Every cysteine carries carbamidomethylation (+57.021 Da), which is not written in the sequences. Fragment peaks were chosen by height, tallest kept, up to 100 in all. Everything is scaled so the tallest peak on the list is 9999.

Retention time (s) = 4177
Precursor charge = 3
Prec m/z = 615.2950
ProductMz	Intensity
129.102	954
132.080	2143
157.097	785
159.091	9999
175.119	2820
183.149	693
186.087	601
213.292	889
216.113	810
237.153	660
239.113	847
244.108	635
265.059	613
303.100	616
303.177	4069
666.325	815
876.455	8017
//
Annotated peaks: 175.119 y1; 303.177 y3; 666.325 y6; 876.455 y8; 157.097 b2; 129.102 a2; 186.087 NA internal; 216.113 GW-28 internal; 239.113 TH internal; 244.108 GW internal; 159.091 immonium W
Match: VGWNASDTHPLTFDGAR
Reliability: very likely
Formula: C81H118N24O26
Theoretical neutral mass: 1842.8649 Da
Error: -0.9 ppm

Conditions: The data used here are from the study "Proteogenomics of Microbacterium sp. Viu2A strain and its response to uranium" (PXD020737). The sample was taken from Microbacterium sp. The sample: strain: Viu2A. The digestion used trypsin. MS instrument: Q Exactive HF.